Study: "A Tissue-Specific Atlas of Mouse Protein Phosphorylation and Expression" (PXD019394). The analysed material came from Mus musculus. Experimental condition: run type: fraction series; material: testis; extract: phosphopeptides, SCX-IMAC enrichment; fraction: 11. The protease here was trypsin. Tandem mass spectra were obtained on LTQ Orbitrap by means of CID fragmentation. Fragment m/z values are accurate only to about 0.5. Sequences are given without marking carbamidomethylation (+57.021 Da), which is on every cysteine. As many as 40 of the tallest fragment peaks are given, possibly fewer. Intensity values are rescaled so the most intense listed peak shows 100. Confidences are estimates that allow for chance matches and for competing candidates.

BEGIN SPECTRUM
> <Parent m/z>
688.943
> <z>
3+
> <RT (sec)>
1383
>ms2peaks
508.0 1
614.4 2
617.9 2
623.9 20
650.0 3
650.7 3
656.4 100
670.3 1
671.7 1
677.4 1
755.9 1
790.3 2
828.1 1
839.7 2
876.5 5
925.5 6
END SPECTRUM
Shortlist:
1) SKGDS[Phospho]DVS[Phospho]DEEAAPQNKK - fairly high
Mods: phosphorylation on S5 and phosphorylation on S8 | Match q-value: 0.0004 | Protein: Zinc finger CCCH domain-containing protein 13 (Zc3h13, E9Q784) | Protein positions: 1086-1103 | Protein's organism: Mus musculus
Labelled peaks: 656.4 is precursor-H3PO4 3+, 925.5 is y16 2+, 876.5 is y16-H3PO4 2+, 614.4 is y5